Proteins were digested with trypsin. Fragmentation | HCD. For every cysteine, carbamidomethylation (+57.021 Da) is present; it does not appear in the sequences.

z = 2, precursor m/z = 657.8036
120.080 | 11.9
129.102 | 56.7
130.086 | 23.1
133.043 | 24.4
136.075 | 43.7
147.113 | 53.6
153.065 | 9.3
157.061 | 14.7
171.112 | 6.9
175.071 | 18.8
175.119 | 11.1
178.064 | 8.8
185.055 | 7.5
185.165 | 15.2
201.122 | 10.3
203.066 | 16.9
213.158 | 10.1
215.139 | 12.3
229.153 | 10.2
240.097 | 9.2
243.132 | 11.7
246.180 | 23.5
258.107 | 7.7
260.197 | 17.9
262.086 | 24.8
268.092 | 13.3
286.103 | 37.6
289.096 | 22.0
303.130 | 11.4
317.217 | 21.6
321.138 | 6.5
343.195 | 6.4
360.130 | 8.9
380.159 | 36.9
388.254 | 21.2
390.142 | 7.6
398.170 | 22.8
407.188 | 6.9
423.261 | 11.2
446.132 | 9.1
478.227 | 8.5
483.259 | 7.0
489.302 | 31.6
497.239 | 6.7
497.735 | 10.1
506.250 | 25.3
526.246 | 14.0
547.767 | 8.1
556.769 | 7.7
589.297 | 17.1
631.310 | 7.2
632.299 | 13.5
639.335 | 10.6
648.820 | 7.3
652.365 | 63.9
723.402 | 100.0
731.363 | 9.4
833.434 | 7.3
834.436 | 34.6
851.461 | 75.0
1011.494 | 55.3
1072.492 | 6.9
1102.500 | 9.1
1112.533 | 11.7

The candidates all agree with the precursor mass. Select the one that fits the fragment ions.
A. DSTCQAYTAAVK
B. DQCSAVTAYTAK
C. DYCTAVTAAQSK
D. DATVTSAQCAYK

Best fit: A
Ion matches (b and y): 13 for A, 1 for B, 1 for C and 1 for D.

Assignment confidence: high, 99%
Interpreted peaks: y7 = 723.402 | y8 = 851.461 | y6 = 652.365 | y1-H2O = 129.102 | y9 = 1011.494 | y1 = 147.113 | imm(Y) = 136.075 | b3-H2O = 286.103 | y8-NH3 = 834.436 | y5 = 489.302 | y9++ = 506.250 | internal-TC = 262.086 | imm(C(cam)) = 133.043 | y2 = 246.180 | y1-NH3 = 130.086 | internal-CQ = 289.096 | y3 = 317.217 | y4 = 388.254 | a2 = 175.071 | b2 = 203.066 | y10 = 1112.533 | y2-NH3 = 229.153 | y9-NH3++ = 497.735 | b4-H2O = 446.132 | internal-CQA = 360.130 | y10-H2O++ = 547.767 | y10++ = 556.769 | internal-TCQ = 390.142 | b2-H2O = 185.055 | internal-AV = 171.112 | y9-H2O++ = 497.239 | internal-TAAV = 343.195